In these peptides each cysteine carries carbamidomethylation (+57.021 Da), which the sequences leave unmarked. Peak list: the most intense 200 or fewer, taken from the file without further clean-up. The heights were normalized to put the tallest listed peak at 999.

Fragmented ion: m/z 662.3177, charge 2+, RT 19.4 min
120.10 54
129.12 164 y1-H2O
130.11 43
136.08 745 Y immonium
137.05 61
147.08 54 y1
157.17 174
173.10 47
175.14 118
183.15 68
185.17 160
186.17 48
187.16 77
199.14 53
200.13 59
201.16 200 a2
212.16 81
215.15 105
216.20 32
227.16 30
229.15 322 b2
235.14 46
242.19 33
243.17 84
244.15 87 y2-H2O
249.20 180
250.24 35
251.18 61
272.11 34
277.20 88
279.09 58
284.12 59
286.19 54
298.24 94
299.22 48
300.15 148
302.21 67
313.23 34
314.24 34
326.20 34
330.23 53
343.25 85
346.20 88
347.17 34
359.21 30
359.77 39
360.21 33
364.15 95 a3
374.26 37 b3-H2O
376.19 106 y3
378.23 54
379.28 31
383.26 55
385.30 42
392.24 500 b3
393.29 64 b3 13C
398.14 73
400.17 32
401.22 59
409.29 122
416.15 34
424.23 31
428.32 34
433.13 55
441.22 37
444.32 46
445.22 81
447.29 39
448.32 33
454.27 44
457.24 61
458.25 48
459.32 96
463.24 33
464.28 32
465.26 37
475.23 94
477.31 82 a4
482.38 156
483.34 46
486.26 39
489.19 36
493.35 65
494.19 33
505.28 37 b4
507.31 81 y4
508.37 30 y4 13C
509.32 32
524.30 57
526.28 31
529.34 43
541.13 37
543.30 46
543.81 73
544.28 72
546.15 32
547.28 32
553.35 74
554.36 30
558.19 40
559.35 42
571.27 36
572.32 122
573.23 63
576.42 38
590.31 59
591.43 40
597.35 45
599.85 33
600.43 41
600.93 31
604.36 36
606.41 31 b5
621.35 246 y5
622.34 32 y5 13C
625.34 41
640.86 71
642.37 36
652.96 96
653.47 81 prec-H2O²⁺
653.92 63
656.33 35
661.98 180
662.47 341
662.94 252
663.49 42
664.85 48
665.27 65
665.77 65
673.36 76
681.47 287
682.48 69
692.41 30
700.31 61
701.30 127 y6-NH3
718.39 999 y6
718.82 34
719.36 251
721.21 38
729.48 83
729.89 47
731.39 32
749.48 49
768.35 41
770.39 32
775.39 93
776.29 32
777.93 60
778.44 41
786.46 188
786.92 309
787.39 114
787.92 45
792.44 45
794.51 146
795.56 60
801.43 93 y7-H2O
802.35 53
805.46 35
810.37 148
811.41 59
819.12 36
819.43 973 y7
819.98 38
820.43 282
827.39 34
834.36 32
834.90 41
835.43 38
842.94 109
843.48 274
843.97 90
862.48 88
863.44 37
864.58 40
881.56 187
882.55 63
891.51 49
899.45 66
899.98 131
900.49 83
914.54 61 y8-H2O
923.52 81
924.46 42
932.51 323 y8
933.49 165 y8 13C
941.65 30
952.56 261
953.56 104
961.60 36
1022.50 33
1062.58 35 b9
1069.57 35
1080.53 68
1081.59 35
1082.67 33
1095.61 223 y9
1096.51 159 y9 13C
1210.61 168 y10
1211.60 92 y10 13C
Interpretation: IDYITPNMNDK (very high, 99%)
Modified residues: none
Chemical formula: C57H90N14O20S
Theoretical neutral mass: 1322.6177 Da
Explained intensity: 35%
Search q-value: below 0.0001
Neutral mass: 1322.621 Da
Stretches of unproven order: none

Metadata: Sample organism: Nitrosopumilus maritimus SCM1. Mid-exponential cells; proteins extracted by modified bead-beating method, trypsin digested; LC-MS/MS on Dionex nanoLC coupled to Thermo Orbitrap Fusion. The proteins were cleaved with trypsin. Note that the instrument was Orbitrap Fusion. Low-resolution MS/MS; allow 0.5 m/z on fragment masses.